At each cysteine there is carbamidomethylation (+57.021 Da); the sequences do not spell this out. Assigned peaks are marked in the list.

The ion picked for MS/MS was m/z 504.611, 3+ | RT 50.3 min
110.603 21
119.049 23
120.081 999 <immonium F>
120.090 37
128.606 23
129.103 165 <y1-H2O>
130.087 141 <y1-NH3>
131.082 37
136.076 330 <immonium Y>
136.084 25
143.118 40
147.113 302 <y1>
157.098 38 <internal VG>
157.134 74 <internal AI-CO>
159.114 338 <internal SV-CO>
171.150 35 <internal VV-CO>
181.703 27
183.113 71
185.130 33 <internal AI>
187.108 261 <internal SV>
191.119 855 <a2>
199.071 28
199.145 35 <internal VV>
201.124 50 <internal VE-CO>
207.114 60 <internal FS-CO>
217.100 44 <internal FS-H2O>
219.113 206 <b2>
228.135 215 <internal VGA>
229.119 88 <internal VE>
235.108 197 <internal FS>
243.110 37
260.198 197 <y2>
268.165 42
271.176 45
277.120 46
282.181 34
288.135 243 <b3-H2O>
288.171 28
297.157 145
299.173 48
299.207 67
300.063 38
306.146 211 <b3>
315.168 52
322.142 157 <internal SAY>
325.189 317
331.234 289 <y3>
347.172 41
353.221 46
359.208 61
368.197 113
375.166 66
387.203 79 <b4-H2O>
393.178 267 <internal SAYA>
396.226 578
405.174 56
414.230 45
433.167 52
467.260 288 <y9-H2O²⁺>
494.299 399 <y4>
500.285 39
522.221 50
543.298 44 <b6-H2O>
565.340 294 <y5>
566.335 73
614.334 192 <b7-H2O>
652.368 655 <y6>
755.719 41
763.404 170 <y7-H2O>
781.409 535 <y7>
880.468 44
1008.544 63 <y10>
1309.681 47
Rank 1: AFSVVGAVESAYAIK
Assignment confidence: 99%
Not ruled out: none in contention
Modified residues: none; Formula: C70H110N16O21; Cleavages seen: 10 of 14; Protein: Cathepsin O (CTSO, P43234); Observed mass: 1510.811 Da; Stretches of unproven order: A1-F2, G6-V8

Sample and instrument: Organism: Homo sapiens. Fragmentation = HCD.